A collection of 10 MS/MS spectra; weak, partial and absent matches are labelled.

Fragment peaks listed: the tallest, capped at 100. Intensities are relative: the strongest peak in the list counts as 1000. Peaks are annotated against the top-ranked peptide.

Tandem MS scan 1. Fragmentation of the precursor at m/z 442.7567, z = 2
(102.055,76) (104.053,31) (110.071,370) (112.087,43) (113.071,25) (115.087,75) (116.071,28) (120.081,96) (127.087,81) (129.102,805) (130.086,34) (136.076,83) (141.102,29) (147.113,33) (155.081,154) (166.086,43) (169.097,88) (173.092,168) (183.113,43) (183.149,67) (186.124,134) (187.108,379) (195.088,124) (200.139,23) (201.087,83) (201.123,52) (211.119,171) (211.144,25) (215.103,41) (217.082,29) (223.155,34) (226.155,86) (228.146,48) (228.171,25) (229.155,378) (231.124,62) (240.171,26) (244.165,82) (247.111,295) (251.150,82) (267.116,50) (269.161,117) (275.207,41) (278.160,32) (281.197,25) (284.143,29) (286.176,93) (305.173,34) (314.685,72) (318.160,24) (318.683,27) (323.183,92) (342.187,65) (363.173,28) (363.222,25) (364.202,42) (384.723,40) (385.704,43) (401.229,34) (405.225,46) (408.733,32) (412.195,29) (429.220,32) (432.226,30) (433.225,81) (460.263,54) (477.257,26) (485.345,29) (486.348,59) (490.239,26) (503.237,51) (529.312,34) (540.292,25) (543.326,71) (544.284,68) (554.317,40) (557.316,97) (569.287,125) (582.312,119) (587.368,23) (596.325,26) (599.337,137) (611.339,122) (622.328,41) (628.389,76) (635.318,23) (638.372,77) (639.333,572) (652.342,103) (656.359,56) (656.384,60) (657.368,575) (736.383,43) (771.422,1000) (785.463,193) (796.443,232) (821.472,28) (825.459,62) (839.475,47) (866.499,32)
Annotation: imm(R-NH3) (112.087) | b2-NH3 (211.119) | y2-H2O (211.144) | b2 (228.146) | y2 (229.155) | y3 (286.176) | b3 (342.187) | NTRG internal (429.220) | y5 (543.326) | b5-NH3 (582.312) | b5 (599.337) | b6-NH3 (639.333) | b6 (656.359) | y6 (657.368) | b7-NH3 (736.383) | y7-NH3 (796.443)
Likeliest peptide: ARNTRGPL (confidence 60%) / none of these (confidence 40%)
Measured neutral mass: 883.499 Da

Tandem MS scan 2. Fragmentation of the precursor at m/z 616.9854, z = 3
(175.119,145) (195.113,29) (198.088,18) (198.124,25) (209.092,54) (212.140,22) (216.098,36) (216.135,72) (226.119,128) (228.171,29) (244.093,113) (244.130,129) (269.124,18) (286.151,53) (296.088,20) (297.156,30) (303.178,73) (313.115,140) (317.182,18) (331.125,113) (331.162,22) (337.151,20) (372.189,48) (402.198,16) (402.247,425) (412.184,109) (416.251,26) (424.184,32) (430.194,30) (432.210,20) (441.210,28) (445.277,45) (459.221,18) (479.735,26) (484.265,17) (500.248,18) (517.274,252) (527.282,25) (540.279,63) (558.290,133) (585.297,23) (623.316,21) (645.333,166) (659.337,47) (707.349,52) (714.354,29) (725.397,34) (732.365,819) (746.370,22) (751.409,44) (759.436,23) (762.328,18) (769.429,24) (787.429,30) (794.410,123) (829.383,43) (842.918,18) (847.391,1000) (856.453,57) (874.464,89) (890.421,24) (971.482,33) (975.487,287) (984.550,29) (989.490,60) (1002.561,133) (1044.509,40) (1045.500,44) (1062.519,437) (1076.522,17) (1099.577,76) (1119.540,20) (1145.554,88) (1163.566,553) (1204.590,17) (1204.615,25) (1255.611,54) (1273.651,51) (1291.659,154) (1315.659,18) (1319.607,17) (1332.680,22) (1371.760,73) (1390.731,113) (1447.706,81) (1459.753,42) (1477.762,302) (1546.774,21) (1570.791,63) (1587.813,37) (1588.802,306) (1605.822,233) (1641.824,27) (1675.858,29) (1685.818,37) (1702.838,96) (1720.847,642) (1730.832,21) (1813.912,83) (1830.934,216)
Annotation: none
Likeliest peptide: unassigned
Measured neutral mass: 1847.934 Da

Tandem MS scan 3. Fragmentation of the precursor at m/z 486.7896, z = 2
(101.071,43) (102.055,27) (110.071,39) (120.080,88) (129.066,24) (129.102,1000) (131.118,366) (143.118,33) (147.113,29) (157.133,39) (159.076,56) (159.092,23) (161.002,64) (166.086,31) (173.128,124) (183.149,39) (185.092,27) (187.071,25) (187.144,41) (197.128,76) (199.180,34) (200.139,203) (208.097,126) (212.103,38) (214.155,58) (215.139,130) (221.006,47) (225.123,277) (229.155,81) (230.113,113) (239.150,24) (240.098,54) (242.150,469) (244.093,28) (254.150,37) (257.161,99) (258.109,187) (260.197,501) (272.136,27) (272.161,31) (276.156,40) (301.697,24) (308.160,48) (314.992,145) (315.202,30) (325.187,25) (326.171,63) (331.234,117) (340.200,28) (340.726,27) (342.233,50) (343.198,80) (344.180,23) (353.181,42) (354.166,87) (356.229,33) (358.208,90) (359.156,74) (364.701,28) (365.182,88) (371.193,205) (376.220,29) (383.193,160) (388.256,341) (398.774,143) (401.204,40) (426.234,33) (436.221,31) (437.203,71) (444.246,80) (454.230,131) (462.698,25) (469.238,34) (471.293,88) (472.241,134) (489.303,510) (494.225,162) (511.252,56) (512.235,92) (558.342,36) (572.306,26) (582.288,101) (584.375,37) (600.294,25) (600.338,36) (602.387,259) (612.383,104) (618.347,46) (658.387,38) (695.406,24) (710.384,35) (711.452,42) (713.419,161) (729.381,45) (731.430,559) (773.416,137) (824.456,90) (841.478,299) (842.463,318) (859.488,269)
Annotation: imm(Q) (101.071) | imm(E) (102.055) | GA internal (129.066) | TG internal (159.076) | LT-CO internal (187.144) | LT-H2O internal (197.128) | AK internal (200.139) | TGA-H2O internal (212.103) | a2 (214.155) | LT internal (215.139) | b2-NH3 (225.123) | TGA internal (230.113) | QE-H2O internal (240.098) | b2 (242.150) | LTG-H2O internal (254.150) | GAK internal (257.161) | QE internal (258.109) | y2 (260.197) | LTG internal (272.161) | y6++ (301.697) | ELT-H2O internal (326.171) | y3 (331.234) | a3 (343.198) | ELT internal (344.180) | b3-H2O (353.181) | b3-NH3 (354.166) | TGAK internal (358.208) | b3 (371.193) | y4 (388.256) | ELTG internal (401.204) | y5-H2O (471.293) | QELT internal (472.241) | y5 (489.303) | y6-H2O (584.375) | y6 (602.387) | y7-H2O (713.419) | y7 (731.430) | b8-NH3 (824.456) | b8 (841.478) | y8-NH3 (842.463) | y8 (859.488)
Likeliest peptide: IQELTGAKL (confidence 99%)
Modified residues: none; Measured neutral mass: 971.565 Da; Order not fixed by the main ion series: none

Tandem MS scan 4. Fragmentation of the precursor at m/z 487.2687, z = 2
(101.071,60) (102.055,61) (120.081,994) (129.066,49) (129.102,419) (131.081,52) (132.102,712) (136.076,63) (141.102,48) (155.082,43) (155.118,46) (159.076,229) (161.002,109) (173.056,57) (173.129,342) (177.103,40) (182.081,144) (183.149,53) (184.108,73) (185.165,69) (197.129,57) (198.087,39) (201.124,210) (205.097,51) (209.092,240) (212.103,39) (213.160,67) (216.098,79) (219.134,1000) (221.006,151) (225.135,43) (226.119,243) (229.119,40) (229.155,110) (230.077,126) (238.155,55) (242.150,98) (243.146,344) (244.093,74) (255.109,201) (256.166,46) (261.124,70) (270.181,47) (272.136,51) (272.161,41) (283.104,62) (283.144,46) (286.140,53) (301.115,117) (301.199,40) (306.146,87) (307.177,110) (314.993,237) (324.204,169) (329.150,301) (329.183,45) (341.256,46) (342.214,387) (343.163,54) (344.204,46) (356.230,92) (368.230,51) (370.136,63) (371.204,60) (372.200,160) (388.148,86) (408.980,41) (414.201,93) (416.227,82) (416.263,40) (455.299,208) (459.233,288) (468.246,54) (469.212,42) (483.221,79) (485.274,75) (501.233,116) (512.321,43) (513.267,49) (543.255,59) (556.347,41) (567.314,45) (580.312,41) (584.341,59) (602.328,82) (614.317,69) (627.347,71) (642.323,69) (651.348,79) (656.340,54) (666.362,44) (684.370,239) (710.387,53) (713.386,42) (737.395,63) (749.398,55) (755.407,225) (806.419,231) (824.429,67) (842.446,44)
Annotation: y1 (132.102) | GAS-H2O internal (198.087) | y2-H2O (201.124) | GAS internal (216.098) | y2 (219.134) | b2-H2O (225.135) | b2-NH3 (226.119) | GDG internal (230.077) | b2 (243.146) | DGA internal (244.093) | VLG internal (270.181) | y3-H2O (272.161) | LGD internal (286.140) | GDGA internal (301.115) | b3-H2O (324.204) | y4-H2O (329.183) | KVL internal (341.256) | b3 (342.214) | LGDG internal (343.163) | b4 (455.299) | y6-H2O (501.233) | b5 (512.321) | y7-H2O (614.317) | b6 (627.347) | b7-H2O (666.362) | b7 (684.370) | y8-H2O (713.386) | b8-H2O (737.395) | b8 (755.407) | b9-H2O (824.429) | b9 (842.446)
Likeliest peptide: NKVLGDGASL (confidence 99%)
Modified residues: none; Measured neutral mass: 972.523 Da; Order not fixed by the main ion series: N1-K2

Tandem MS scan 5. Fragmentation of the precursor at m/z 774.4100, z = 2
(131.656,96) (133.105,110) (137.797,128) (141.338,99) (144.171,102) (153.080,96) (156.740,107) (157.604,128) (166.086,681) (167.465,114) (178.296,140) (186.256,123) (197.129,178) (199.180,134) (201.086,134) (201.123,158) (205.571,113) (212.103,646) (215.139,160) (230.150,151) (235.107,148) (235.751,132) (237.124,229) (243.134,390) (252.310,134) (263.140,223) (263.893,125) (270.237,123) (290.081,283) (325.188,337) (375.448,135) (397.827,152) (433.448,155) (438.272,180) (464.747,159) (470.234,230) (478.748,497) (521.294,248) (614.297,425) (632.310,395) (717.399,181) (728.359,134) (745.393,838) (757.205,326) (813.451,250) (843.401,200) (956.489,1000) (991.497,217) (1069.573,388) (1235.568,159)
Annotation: y1 (166.086) | EA internal (201.086) | PN internal (212.103) | LE-CO internal (215.139) | TK internal (230.150) | y2 (237.124) | LE internal (243.134) | b2 (290.081) | IPN internal (325.188) | IIPN internal (438.272) | b8-NH3++ (470.234) | b8++ (478.748) | b5-H2O (614.297) | b5 (632.310) | a6 (717.399) | b6-NH3 (728.359) | b6 (745.393) | b8 (956.489) | b9 (1069.573)
Likeliest peptide: C[+57.0215]ETKIIPNILEAF (confidence 98%)
Modified residues: carbamidomethylation on C1; Measured neutral mass: 1546.805 Da; Order not fixed by the main ion series: C1-E2, T3-I5, P7-N8, L10-E11

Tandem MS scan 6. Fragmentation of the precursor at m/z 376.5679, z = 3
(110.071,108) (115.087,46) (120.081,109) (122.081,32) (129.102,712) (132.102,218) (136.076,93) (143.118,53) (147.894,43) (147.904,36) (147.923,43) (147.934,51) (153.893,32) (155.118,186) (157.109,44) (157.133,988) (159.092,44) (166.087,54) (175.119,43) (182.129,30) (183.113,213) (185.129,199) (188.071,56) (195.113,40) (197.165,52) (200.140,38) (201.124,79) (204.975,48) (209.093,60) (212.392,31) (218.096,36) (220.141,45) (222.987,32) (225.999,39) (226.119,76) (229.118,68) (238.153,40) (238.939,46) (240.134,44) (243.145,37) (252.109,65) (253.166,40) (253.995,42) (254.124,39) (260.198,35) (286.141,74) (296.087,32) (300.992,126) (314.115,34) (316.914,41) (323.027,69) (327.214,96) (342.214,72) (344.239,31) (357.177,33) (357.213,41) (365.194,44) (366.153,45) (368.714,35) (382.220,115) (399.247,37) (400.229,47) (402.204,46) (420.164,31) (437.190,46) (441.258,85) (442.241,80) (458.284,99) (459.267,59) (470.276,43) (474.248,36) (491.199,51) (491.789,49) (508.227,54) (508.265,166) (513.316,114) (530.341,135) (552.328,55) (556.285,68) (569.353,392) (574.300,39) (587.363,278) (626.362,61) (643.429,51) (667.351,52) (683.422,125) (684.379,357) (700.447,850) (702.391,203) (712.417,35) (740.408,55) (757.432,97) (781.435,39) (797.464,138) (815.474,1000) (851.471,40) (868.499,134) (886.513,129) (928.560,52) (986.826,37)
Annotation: y1 (132.102) | b2-H2O (182.129) | b2-NH3 (183.113) | b2 (200.140) | y2 (260.198) | LDG internal (286.141) | GLR internal (327.214) | y6-NH3++ (342.214) | ALDG internal (357.177) | y3-NH3 (357.213) | RNK internal (399.247) | GLRN internal (441.258) | DGLR internal (442.241) | y9-NH3++ (491.789) | y4-NH3 (513.316) | y4 (530.341) | y5 (643.429) | y6-NH3 (683.422) | y6 (700.447) | y7-H2O (797.464) | y7 (815.474) | b8-NH3 (851.471) | b8 (868.499) | y8 (928.560)
Likeliest peptide: KALDGLRNKL (confidence 99%)
Modified residues: none; Measured neutral mass: 1126.682 Da; Order not fixed by the main ion series: K1-A2, R7-N8

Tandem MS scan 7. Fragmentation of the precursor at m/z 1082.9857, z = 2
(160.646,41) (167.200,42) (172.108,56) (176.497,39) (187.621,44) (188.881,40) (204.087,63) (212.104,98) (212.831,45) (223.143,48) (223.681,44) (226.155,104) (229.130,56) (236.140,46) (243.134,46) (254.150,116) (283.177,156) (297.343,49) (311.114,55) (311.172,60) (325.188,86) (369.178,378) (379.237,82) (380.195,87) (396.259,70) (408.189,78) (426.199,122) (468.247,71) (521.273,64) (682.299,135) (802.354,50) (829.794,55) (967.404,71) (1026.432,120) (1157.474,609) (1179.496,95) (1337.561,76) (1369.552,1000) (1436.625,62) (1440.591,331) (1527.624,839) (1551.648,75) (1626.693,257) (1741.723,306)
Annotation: none
Likeliest peptide: no reliable match
Measured neutral mass: 2163.957 Da

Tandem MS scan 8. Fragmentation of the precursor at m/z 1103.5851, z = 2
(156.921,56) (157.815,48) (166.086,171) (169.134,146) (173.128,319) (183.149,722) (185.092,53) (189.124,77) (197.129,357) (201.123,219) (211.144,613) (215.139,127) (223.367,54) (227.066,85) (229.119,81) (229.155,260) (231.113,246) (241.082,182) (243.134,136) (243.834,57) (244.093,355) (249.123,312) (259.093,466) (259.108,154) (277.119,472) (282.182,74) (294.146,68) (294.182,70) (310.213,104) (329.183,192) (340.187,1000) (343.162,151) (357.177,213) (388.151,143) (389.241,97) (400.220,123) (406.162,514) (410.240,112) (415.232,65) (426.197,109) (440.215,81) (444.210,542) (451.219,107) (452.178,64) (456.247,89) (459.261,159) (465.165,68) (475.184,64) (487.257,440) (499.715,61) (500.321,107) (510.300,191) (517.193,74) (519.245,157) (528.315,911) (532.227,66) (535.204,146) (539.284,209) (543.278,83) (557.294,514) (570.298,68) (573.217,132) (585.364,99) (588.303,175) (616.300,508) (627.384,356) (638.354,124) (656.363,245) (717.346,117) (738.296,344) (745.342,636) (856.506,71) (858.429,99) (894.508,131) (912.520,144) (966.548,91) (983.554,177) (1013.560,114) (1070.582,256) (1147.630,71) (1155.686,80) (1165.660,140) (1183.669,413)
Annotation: y1 (166.086) | a2 (173.128) | b2 (201.123) | b3 (329.183) | PIE internal (340.187) | VQD internal (343.162) | QDI internal (357.177) | EFE-H2O internal (388.151) | QTGI internal (400.220) | EFE internal (406.162) | KQTG internal (415.232) | b4-H2O (426.197) | b4 (444.210) | VQDI internal (456.247) | PIEF internal (487.257) | y4-H2O (519.245) | EFEE internal (535.204) | b5-H2O (539.284) | b5 (557.294) | PIEFE internal (616.300) | b6-H2O (638.354) | b6 (656.363) | PIEFEE internal (745.342) | b8-H2O (894.508) | b8 (912.520) | b9 (1013.560) | b10 (1070.582) | b11-H2O (1165.660) | b11 (1183.669)
Likeliest peptide: TVQDIVKQTGIPIEFEEIF (confidence 99%)
Modified residues: none; Measured neutral mass: 2205.156 Da; Order not fixed by the main ion series: T1-V2, K7-Q8, P12-I18

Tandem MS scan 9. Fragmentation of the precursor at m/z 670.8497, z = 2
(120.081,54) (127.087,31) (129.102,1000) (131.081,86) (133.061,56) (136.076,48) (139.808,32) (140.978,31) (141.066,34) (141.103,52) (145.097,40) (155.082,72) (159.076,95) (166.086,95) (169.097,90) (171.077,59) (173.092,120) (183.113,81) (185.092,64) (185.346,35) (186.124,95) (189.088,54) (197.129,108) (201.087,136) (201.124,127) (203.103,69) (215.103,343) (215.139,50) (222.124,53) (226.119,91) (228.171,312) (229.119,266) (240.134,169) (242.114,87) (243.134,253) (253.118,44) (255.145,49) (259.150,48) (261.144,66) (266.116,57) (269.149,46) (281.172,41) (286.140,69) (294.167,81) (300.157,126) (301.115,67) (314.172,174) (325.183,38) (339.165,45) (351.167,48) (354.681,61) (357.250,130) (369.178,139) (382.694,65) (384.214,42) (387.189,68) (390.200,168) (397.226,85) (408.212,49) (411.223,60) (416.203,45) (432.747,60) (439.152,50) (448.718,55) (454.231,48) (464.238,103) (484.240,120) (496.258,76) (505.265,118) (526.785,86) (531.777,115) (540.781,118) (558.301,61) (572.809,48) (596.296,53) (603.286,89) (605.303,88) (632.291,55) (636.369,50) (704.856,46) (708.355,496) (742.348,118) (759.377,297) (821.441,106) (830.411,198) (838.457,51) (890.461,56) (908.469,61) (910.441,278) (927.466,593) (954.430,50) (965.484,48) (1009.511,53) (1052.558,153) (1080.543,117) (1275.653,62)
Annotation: y2-H2O (243.134) | y2 (261.144) | GDI internal (286.140) | b2 (294.167) | y3-H2O (314.172) | b6++ (354.681) | b3-H2O (390.200) | b3 (408.212) | b7++ (411.223) | b9-H2O++ (496.258) | b9++ (505.265) | b10-H2O++ (531.777) | b10++ (540.781) | b11-H2O++ (596.296) | b11++ (605.303) | b6 (708.355) | b7 (821.441) | b8-H2O (890.461) | b8 (908.469) | b9 (1009.511) | a10 (1052.558) | b10 (1080.543)
Likeliest peptide: RHNKGDISTAEL (confidence 98%)
Modified residues: none; Measured neutral mass: 1339.685 Da; Order not fixed by the main ion series: R1-H2, K4-D6

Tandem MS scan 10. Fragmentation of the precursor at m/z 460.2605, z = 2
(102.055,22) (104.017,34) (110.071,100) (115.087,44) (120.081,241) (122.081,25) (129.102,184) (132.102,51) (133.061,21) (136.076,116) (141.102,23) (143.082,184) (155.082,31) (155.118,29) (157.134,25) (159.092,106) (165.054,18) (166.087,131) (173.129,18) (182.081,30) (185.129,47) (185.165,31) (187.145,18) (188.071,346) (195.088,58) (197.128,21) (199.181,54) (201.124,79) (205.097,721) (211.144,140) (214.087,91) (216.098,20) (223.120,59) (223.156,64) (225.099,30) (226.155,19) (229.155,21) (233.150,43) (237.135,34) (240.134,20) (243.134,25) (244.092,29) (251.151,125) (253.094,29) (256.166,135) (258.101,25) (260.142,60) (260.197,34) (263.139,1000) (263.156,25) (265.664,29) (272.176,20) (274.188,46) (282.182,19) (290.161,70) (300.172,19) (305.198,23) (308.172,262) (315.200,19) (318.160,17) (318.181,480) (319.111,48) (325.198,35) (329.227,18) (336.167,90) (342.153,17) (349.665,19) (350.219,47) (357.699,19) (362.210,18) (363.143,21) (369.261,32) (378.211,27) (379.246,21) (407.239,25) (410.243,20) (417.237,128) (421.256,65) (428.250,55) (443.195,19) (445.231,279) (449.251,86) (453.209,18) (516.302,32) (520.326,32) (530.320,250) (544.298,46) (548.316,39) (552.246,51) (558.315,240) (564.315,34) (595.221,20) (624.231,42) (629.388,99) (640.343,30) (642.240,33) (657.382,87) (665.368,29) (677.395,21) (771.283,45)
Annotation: imm(H) (110.071) | imm(F) (120.081) | y1 (166.087) | b4++ (223.120) | a2 (223.156) | b2 (251.151) | y2 (263.139) | b3-H2O (290.161) | b3 (308.172) | HLV internal (350.219) | y3 (362.210) | GHLV internal (407.239) | a4 (417.237) | LGHL internal (421.256) | b4 (445.231) | a5 (530.320) | b5 (558.315) | a6 (629.388) | b6 (657.382)
Likeliest peptide: HLGHLVPF (confidence 85%) / none of these (confidence 15%)
Modified residues: none; Measured neutral mass: 918.506 Da; Order not fixed by the main ion series: H1-L2

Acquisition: The sample was obtained from Caenorhabditis elegans. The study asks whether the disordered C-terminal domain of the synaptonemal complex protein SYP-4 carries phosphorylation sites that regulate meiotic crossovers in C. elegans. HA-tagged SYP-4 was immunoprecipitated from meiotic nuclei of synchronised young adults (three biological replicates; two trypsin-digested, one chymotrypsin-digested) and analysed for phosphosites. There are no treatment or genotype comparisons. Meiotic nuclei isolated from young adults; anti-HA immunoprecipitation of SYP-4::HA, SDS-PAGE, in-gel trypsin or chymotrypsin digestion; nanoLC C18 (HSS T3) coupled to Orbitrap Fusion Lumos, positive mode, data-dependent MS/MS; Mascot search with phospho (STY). The protease here was chymotrypsin.